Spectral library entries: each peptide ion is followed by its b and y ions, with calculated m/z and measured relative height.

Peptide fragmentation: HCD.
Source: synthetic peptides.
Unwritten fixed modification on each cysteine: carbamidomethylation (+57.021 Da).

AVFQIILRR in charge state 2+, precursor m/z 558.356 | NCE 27
171.113 15 (b2)
175.119 100 (y1)
318.181 9 (b3)
399.769 7 (y6²⁺)
446.240 11 (b4)
473.303 43 (y7²⁺)
522.837 9 (y8²⁺)
557.388 10 (y4)
559.324 11 (b5)
670.472 9 (y5)
798.531 6 (y6)
941.593 32 (b8)

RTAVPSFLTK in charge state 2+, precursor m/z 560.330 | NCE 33
147.113 31 (y1)
248.160 59 (y2)
263.161 3 (b5²⁺)
298.176 1 (y5²⁺)
306.677 2 (b6²⁺)
329.193 3 (b3)
361.245 12 (y3)
380.211 1 (b7²⁺)
428.262 24 (b4)
436.753 2 (b8²⁺)
487.277 8 (b9²⁺)
508.313 3 (y4)
525.314 1 (b5)
595.345 6 (y5)
612.346 37 (b6)
692.398 13 (y6)
759.415 100 (b7)
791.466 2 (y7)
862.503 1 (y8)
872.499 53 (b8)
963.551 3 (y9)
973.547 22 (b9)

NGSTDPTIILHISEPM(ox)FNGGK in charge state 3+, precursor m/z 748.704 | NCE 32
147.113 9 (y1)
172.072 81 (b2)
204.134 9 (y2)
259.104 28 (b3)
261.156 24 (y3)
375.199 20 (y4)
383.681 7 (y7²⁺)
475.178 8 (b5)
522.267 18 (y5)
616.790 18 (y11²⁺)
669.302 4 (y6)
673.332 14 (y12²⁺)
729.874 22 (y13²⁺)
766.355 68 (y7)
786.416 13 (y14²⁺)
836.940 16 (y15²⁺)
885.466 100 (y16²⁺)
895.398 11 (y8)
942.980 20 (y17²⁺)
982.430 70 (y9)
993.504 20 (y18²⁺)
1037.020 16 (y19²⁺)
1065.530 9 (y20²⁺)
1095.514 36 (y10)
1232.573 48 (y11)
1345.657 25 (y12)
1458.741 9 (y13)

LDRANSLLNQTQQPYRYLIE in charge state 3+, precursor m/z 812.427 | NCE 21
148.060 18 (y1)
261.145 40 (y2)
374.229 2 (y3)
385.219 1 (b3)
385.711 1 (b7²⁺)
442.253 2 (b8²⁺)
456.257 1 (b4)
477.258 7 (y7²⁺)
499.275 2 (b9²⁺)
537.292 3 (y4)
541.287 1 (y8²⁺)
563.304 7 (b10²⁺)
570.299 1 (b5)
605.317 4 (y9²⁺)
613.828 8 (b11²⁺)
655.841 1 (y10²⁺)
657.331 1 (b6)
677.857 8 (b12²⁺)
693.393 5 (y5)
719.870 1 (y11²⁺)
741.887 24 (b13²⁺)
770.416 4 (b7)
776.891 1 (y12²⁺)
790.413 1 (b14²⁺)
833.433 1 (y13²⁺)
856.456 1 (y6)
871.945 3 (b15²⁺)
883.500 7 (b8)
949.995 11 (b16²⁺)
953.509 21 (y7)
997.543 3 (b9)
1031.527 36 (b17²⁺)
1081.568 6 (y8)
1088.069 100 (b18²⁺)
1125.601 3 (b10)
1144.611 21 (b19²⁺)
1209.626 3 (y9)
1226.649 2 (b11)
1310.674 2 (y10)
1354.707 2 (b12)
1482.766 2 (b13)
1552.775 1 (y12)

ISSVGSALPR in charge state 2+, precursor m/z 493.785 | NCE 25
175.119 1 (y1)
201.123 32 (b2)
272.172 11 (y2)
288.155 6 (b3)
300.677 1 (y6²⁺)
350.211 2 (y7²⁺)
385.256 8 (y3)
387.224 4 (b4)
393.727 5 (y8²⁺)
437.243 2 (y9²⁺)
444.245 1 (b5)
456.293 10 (y4)
531.277 1 (b6)
543.325 19 (y5)
600.346 100 (y6)
602.314 2 (b7)
699.415 18 (y7)
715.398 1 (b8)
786.447 54 (y8)
873.479 34 (y9)

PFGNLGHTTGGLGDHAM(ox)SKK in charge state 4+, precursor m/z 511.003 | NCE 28
147.113 20 (y1)
245.128 21 (b2)
302.150 3 (b3)
359.189 21 (y6²⁺)
362.182 31 (b7²⁺)
362.240 3 (y3)
412.706 14 (b8²⁺)
416.193 4 (b4)
440.219 5 (y13³⁺)
445.213 6 (y8²⁺)
463.230 4 (b9²⁺)
485.905 11 (y14³⁺)
487.901 9 (b15³⁺)
491.741 2 (b10²⁺)
501.755 3 (y9²⁺)
504.912 10 (y15³⁺)
509.275 5 (y4)
520.251 5 (b11²⁺)
529.277 2 (b5)
530.266 6 (y10²⁺)
542.607 4 (y16³⁺)
558.777 15 (y11²⁺)
576.793 3 (b12²⁺)
580.312 10 (y5)
580.621 5 (y17³⁺)
586.298 4 (b6)
589.602 3 (b18³⁺)
599.628 100 (y18³⁺)
605.304 4 (b13²⁺)
609.301 29 (y12²⁺)
632.300 18 (b19³⁺)
648.651 97 (y19³⁺)
659.825 31 (y13²⁺)
662.818 10 (b14²⁺)
717.371 4 (y6)
723.357 3 (b7)
728.354 6 (y14²⁺)
756.865 8 (y15²⁺)
889.420 2 (y8)

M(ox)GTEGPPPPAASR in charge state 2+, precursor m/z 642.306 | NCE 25
175.119 2 (y1)
205.064 22 (b2)
262.151 6 (y2)
299.669 1 (y6²⁺)
306.112 16 (b3)
333.188 4 (y3)
348.195 1 (y7²⁺)
396.722 37 (y8²⁺)
404.225 2 (y4)
425.233 5 (y9²⁺)
435.154 22 (b4)
489.754 2 (y10²⁺)
492.176 26 (b5)
501.278 10 (y5)
540.278 5 (y11²⁺)
568.788 1 (y12²⁺)
589.229 5 (b6)
598.331 20 (y6)
686.281 4 (b7)
695.383 33 (y7)
783.334 2 (b8)
792.436 100 (y8)
849.458 71 (y9)
951.424 2 (b10)
978.500 30 (y10)
1022.461 3 (b11)
1079.548 4 (y11)
1109.493 1 (b12)
1136.569 2 (y12)

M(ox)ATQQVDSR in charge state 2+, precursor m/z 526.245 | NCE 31
175.119 16 (y1)
219.080 76 (b2)
262.151 95 (y2)
377.178 27 (y3)
476.246 30 (y4)
604.305 27 (y5)
732.363 60 (y6)
833.411 100 (y7)

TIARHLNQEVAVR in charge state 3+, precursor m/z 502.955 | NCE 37
175.119 34 (y1)
215.139 13 (b2)
274.187 7 (y2)
286.176 1 (b3)
290.172 7 (b5²⁺)
345.224 32 (y3)
346.714 5 (b6²⁺)
403.735 15 (b7²⁺)
442.277 23 (b4)
444.293 49 (y4)
467.764 9 (b8²⁺)
532.286 8 (b9²⁺)
533.294 6 (y9²⁺)
573.336 32 (y5)
579.336 47 (b5)
581.820 3 (b10²⁺)
611.344 7 (y10²⁺)
646.863 100 (y11²⁺)
692.420 10 (b6)
701.394 23 (y6)
703.405 16 (y12²⁺)
806.463 10 (b7)
815.437 27 (y7)
928.521 5 (y8)
1065.580 8 (y9)

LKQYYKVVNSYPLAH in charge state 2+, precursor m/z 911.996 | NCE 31
156.077 100 (y1)
227.114 54 (y2)
242.186 17 (b2)
340.198 12 (y3)
370.245 24 (b3)
437.251 82 (y4)
533.308 10 (b4)
600.314 9 (y5)
687.346 9 (y6)
693.874 6 (b11²⁺)
696.372 13 (b5)
742.401 7 (b12²⁺)
791.407 17 (y13²⁺)
798.943 5 (b13²⁺)
801.389 21 (y7)
824.466 9 (b6)
834.461 6 (b14²⁺)
855.454 8 (y14²⁺)
900.457 19 (y8)
923.535 12 (b7)
999.526 18 (y9)
1022.603 10 (b8)
1127.621 16 (y10)
1136.646 6 (b9)
1290.684 15 (y11)
1386.742 19 (b11)
1453.747 11 (y12)
1596.878 7 (b13)
1667.916 6 (b14)

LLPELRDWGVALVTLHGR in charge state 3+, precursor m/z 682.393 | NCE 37
175.119 14 (y1)
227.175 16 (b2)
232.140 4 (y2)
324.228 2 (b3)
369.199 14 (y3)
482.283 12 (y4)
583.331 31 (y5)
682.399 43 (y6)
795.484 14 (y7)
796.955 24 (y14²⁺)
861.476 3 (y15²⁺)
866.521 16 (y8)
910.002 100 (y16²⁺)
1208.690 3 (y11)
1250.689 3 (b11)

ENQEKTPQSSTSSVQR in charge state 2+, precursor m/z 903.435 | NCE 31
175.119 2 (y1)
244.093 2 (b2)
303.178 2 (y2)
372.151 6 (b3)
501.194 13 (b4)
538.770 2 (y10²⁺)
629.289 2 (b5)
653.341 7 (y12²⁺)
717.863 3 (y13²⁺)
730.337 28 (b6)
764.390 7 (y7)
838.914 3 (y15²⁺)
851.422 10 (y8)
1076.533 100 (y10)
1177.581 36 (y11)
1305.676 9 (y12)